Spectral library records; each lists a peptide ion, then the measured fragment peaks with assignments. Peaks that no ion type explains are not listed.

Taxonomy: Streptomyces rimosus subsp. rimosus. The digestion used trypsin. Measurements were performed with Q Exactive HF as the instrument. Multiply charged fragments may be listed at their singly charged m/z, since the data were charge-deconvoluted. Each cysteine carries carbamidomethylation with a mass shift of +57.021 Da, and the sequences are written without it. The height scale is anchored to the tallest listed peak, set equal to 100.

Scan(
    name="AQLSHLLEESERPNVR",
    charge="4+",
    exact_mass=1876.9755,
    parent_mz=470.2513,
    peaks=[(158.092,4,"y(1)-NH3"),(173.129,7,"int. LS-CO"),(175.119,27,"y(1)"),(183.077,11,"b(2)-NH3"),(183.113,6,"int. LS-H2O"),(199.182,5,"int. LL-CO"),(200.103,12,"b(2)"),(201.124,42,"int. LS"),(215.140,5,"int. LE-CO"),(223.157,5,"int. HL-CO"),(225.099,14,"int. SH"),(227.176,4,"int. LL"),(243.133,8,"int. LE"),(251.151,7,"int. HL"),(320.172,4,"int. LSH-H2O"),(338.183,10,"int. LSH"),(468.253,5,"y(4)-NH3"),(493.756,15,"y(8)^2+"),(641.388,7,"y(5)"),(739.889,8,"y(12)^2+"),(840.440,11,"y(7)-NH3"),(857.461,14,"y(7)"),(1097.533,8,"y(9)-H2O"),(1115.547,34,"y(9)"),(1228.630,89,"y(10)"),(1323.699,7,"y(11)-H2O"),(1341.715,100,"y(11)"),(1478.773,43,"y(12)"),(1547.802,5,"y(13)-H2O"),(1565.810,14,"y(13)"),(1678.892,4,"y(14)"),(1789.927,40,"y(15)-NH3")]
)
Assignment confidence: near certain

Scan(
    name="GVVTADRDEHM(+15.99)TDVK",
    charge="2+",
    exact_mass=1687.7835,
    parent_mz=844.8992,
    peaks=[(129.102,19,"a(2)"),(147.112,12,"y(1)"),(157.097,5,"b(2)"),(246.182,25,"y(2)"),(361.207,5,"y(3)"),(462.255,13,"y(4)"),(540.761,6,"b(10)^2+"),(713.310,8,"b(13)-H2O^2+"),(757.854,8,"y(13)-H2O^2+"),(814.413,8,"b(8)"),(835.890,13,"precursor-H2O^2+"),(943.457,13,"b(9)"),(1052.512,10,"a(10)"),(1080.502,18,"b(10)"),(1227.547,17,"b(11)"),(1379.620,100,"b(13)-CH4SO"),(1443.623,70,"b(13)"),(1478.696,21,"b(14)-CH4SO")]
)
Assignment confidence: near certain

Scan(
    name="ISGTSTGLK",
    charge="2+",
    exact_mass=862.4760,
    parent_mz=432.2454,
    peaks=[(84.082,1,"immonium K-NH3"),(86.097,100,"immonium L/I"),(129.103,5,"y(1)-H2O"),(130.087,2,"y(1)-NH3"),(147.113,10,"y(1)"),(173.129,16,"a(2)"),(201.124,9,"b(2)"),(260.197,2,"y(2)"),(317.219,7,"y(3)"),(418.267,3,"y(4)"),(505.300,3,"y(5)"),(663.367,13,"y(7)"),(732.386,2,"y(8)-H2O"),(750.400,31,"y(8)")]
)
Assignment confidence: near certain

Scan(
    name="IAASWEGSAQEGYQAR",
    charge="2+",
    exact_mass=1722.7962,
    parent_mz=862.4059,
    peaks=[(136.075,5,"immonium Y"),(157.134,31,"a(2)"),(159.091,14,"immonium W"),(175.120,17,"y(1)"),(185.129,51,"b(2)"),(230.113,3,"int. AAS"),(246.155,9,"y(2)"),(256.166,13,"b(3)"),(325.186,11,"b(4)-H2O"),(343.199,5,"b(4)"),(403.162,4,"int. SWE"),(511.269,5,"b(5)-H2O"),(594.300,21,"y(5)"),(723.349,17,"y(6)"),(851.405,20,"y(7)"),(922.443,27,"y(8)"),(1009.473,20,"y(9)"),(1066.492,100,"y(10)"),(1177.536,6,"y(11)-H2O"),(1178.517,5,"y(11)-NH3"),(1195.540,68,"y(11)"),(1381.627,31,"y(12)"),(1468.663,14,"y(13)")]
)
Assignment confidence: near certain

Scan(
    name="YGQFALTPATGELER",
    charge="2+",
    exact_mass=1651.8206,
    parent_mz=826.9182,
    peaks=[(120.081,4,"immonium F"),(136.076,15,"immonium Y"),(169.096,1,"int. PA"),(175.119,9,"y(1)"),(186.088,4,"int. GQ"),(215.138,2,"int. LT"),(219.113,5,"int. FA"),(221.092,6,"b(2)"),(243.133,1,"int. EL"),(248.139,2,"int. QF-CO"),(276.134,3,"int. QF"),(286.174,2,"int. ALT"),(304.159,1,"y(2)"),(321.156,3,"a(3)"),(332.197,3,"int. FAL"),(333.156,4,"int. GQF"),(347.172,2,"int. QFA"),(349.151,23,"b(3)"),(404.193,4,"int. GQFA"),(468.225,3,"a(4)"),(496.219,5,"b(4)"),(539.264,2,"a(5)"),(550.228,2,"b(5)-NH3"),(567.256,5,"b(5)"),(603.314,4,"y(5)"),(663.318,1,"b(6)-NH3"),(680.338,2,"b(6)"),(704.359,4,"y(6)"),(763.380,2,"b(7)-H2O"),(775.390,4,"y(7)"),(854.434,2,"y(8)-H2O"),(855.426,2,"y(8)-NH3"),(872.448,100,"y(8)"),(955.487,1,"y(9)-H2O"),(956.475,1,"y(9)-NH3"),(973.496,50,"y(9)"),(1068.572,3,"y(10)-H2O"),(1086.581,47,"y(10)"),(1139.602,4,"y(11)-H2O"),(1157.619,35,"y(11)"),(1304.687,22,"y(12)"),(1414.738,2,"y(13)-H2O")]
)
Assignment confidence: near certain